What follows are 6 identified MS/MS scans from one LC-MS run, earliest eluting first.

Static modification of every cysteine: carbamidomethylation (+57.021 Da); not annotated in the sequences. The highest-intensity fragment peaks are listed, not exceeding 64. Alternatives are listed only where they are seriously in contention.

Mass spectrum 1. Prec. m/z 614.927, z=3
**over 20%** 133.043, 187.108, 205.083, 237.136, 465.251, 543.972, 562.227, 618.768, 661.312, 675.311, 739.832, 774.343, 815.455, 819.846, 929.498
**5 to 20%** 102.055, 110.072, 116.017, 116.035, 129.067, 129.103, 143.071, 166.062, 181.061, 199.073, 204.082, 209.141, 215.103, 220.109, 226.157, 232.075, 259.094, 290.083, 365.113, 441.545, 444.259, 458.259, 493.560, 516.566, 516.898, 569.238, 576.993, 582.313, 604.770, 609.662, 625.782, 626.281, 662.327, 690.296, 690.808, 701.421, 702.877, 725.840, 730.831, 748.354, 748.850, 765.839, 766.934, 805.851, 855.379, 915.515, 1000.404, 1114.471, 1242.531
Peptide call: VHKECCHGDLLECAD, probability 99%
Matched intensity: 43%
Neutral mass: 1841.759 Da
Fragment matches: 102.055 imm. E; 110.072 imm. H; 116.035 y1-H2O; 133.043 imm. C(cam); 205.083 y2; 209.141 a2; 237.136 b2; 365.113 y3; 562.227 b9^2; 618.768 b10^2; 675.311 b11^2; 730.831 b12-H2O^2; 739.832 b12^2; 819.846 b13^2

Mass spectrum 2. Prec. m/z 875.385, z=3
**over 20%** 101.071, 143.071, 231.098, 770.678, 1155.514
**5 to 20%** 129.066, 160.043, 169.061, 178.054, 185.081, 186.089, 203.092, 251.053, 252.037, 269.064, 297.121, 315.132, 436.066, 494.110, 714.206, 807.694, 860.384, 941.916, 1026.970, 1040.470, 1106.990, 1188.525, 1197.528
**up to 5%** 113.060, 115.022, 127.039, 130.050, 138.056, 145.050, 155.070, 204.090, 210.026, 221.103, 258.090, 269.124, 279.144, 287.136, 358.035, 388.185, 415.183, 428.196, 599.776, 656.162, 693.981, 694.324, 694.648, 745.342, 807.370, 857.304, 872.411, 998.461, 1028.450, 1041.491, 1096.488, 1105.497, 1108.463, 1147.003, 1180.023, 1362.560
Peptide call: EGQPCGIYTERCGSGLRCQPSPD, probability 90%
Matched intensity: 61%
Neutral mass: 2623.133 Da
Fragment matches: 101.071 imm. Q; 169.061 b2-H2O; 186.089 int(GQ); 231.098 y2; 258.090 int(PC); 287.136 a3; 297.121 b3-H2O; 315.132 b3; 415.183 y4; 428.196 int(PCGI); 745.342 y13^2; 770.678 y20^3; 860.384 y15^2; 941.916 y16^2; 998.461 y17^2; 1026.970 y18^2; 1096.488 b19-H2O^2; 1105.497 b19^2; 1106.990 y19^2; 1147.003 y20-NH3^2; 1155.514 y20^2; 1188.525 b21-H2O^2; 1197.528 b21^2

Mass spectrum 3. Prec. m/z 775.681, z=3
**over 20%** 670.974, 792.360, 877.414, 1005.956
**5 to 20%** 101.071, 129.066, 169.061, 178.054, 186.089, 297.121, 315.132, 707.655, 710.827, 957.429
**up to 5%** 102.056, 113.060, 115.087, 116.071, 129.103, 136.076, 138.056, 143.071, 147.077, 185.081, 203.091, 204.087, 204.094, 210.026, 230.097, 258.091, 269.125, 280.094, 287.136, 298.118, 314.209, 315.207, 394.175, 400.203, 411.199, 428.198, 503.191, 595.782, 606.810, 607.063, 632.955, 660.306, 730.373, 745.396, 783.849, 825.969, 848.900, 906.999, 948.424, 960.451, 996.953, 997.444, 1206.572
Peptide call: EGQPCGIYTERCGSGLRCQP, probability 99%
Matched intensity: 82%
Neutral mass: 2324.021 Da
Fragment matches: 101.071 imm. Q; 102.056 a1; 116.071 y1; 136.076 imm. Y; 169.061 b2-H2O; 186.089 int(GQ); 230.097 int(PC-CO); 258.091 int(PC); 287.136 a3; 297.121 b3-H2O; 315.132 b3; 394.175 b4-H2O; 400.203 y7-H2O^2; 428.198 int(PCGI); 595.782 y10^2; 660.306 y11^2; 670.974 y17^3; 710.827 y12^2; 730.373 y6; 783.849 y13-NH3^2; 792.360 y13^2; 848.900 y14^2; 877.414 y15^2; 948.424 y16-H2O^2; 957.429 y16^2; 996.953 y17-H2O^2; 997.444 y17-NH3^2; 1005.956 y17^2

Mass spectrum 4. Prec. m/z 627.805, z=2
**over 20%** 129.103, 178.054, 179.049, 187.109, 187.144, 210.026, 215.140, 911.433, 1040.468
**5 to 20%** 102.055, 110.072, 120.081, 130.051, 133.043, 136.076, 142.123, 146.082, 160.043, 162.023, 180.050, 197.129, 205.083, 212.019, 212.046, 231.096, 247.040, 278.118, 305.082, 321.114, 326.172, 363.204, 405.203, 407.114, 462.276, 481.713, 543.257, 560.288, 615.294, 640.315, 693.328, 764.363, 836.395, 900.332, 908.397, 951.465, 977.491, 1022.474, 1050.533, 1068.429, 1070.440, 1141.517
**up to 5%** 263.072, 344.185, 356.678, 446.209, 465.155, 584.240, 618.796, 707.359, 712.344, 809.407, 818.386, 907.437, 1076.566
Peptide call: ALAQCAPPPAVC, probability 90%
Matched intensity: 18%
Neutral mass: 1253.595 Da
Fragment matches: 133.043 imm. C(cam); 179.049 y1; 180.050 y1+i; 278.118 y2; 446.209 y4; 543.257 y5; 615.294 b6; 618.796 prec-H2O^2; 640.315 y6; 712.344 b7; 809.407 b8; 977.491 b10; 1076.566 b11
Looks chimeric with: LTEFAKTCVAD (2+, m/z 627.81): 205.083 y2; 215.140 b2; 344.185 b3; 693.328 y6; 764.363 y7; 911.433 y8; 951.465 b8; 1050.533 b9; 1141.517 y10

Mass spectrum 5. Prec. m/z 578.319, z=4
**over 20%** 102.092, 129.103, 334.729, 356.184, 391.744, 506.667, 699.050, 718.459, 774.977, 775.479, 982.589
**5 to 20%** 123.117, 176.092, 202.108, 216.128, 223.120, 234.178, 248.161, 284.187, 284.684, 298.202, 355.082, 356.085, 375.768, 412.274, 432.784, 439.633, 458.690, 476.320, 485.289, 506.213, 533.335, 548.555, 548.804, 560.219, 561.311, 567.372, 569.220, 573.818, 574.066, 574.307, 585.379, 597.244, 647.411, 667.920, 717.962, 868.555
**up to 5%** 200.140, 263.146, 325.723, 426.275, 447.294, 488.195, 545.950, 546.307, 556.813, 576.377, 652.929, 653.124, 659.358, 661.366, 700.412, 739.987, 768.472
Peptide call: SKDLLFRDDTKCLASIAKKT, probability 90%
Matched intensity: 6%
Neutral mass: 2309.247 Da
Fragment matches: 248.161 y2; 447.294 y4; 573.818 prec-H2O^4; 574.066 prec-NH3^4; 647.411 y6; 699.050 y18^3

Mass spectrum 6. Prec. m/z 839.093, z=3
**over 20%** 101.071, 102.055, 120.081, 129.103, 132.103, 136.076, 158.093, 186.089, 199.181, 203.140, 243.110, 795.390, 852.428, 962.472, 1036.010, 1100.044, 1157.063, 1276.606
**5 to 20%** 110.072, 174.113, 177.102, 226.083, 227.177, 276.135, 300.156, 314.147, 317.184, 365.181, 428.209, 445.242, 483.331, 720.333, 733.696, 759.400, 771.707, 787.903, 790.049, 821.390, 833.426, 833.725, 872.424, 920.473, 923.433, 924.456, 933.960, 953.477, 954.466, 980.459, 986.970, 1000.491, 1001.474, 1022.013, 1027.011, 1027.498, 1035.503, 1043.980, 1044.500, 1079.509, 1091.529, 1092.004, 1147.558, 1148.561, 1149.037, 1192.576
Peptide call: LIKQNCDQFEKLGEYGFQNAL, probability 90%
Matched intensity: 64%
Neutral mass: 2514.257 Da
Fragment matches: 101.071 imm. Q; 102.055 imm. E; 120.081 imm. F; 132.103 y1; 136.076 imm. Y; 158.093 int(NA-CO); 186.089 int(NA); 199.181 a2; 203.140 y2; 227.177 b2; 243.110 int(QN); 276.135 int(QF); 300.156 y3-NH3; 314.147 int(QNA); 317.184 y3; 445.242 y4; 483.331 b4; 759.400 b12^2; 787.903 b13^2; 852.428 b14^2; 923.433 y8-H2O; 933.960 b15^2; 962.472 b16^2; 980.459 y9-H2O; 1000.491 b8; 1027.498 b17-NH3^2; 1036.010 b17^2; 1091.529 b18-NH3^2; 1100.044 b18^2; 1147.558 b9; 1148.561 b9+i; 1157.063 b19^2; 1192.576 b20^2; 1276.606 b10

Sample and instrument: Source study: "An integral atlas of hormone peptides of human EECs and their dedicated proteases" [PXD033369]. Species: Homo sapiens. Human ileum-derived organoids with doxycycline-inducible NEUROG3 were differentiated into enteroendocrine cells to study prohormone processing. CRISPR-Cas9 knockouts of hormone-processing proteases (PCSK1, PCSK2, PCSK1/PCSK2, CPE, CPB1 and others) were compared with parental and wild-type sibling clones by peptidomics of intracellular lysates and stimulated secretomes, in technical triplicates. Recorded for this sample: genotype: wild type. Which protease was used? None; the peptides were measured undigested. Measured on Orbitrap Exploris 480.